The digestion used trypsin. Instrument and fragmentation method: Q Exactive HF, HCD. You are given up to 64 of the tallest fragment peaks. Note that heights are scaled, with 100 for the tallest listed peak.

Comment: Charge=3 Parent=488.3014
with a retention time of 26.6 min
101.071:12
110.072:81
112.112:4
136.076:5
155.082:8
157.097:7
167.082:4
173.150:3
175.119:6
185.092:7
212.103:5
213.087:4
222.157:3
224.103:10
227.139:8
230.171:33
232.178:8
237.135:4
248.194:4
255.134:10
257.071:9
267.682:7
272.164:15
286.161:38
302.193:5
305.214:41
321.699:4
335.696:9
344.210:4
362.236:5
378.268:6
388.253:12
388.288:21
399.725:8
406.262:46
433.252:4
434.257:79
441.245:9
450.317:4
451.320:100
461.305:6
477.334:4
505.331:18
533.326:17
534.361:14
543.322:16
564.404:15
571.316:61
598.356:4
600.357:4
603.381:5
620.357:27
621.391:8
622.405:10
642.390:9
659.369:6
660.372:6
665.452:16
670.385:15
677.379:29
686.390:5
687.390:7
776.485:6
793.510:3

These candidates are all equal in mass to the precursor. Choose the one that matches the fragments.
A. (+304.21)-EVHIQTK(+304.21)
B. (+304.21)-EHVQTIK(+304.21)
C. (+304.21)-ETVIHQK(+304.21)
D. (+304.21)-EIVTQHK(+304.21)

Best fit: B
Ion matches (b and y): 6 for A, 10 for B, 2 for C and 2 for D.

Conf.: confident
Interpreted peaks:
  101.071 immonium Q
  110.072 immonium H
  237.135 int HV
  286.161 b2++
  305.214 cleaved tag
  335.696 b3++
  388.253 y4-H2O++
  399.725 b4++
  406.262 a1
  434.257 b1
  441.245 b5-H2O++
  451.320 y1
  543.322 a2
  564.404 y2
  571.316 b2
  642.390 a3
  665.452 y3
  670.385 b3
  776.485 y4-NH3
  793.510 y4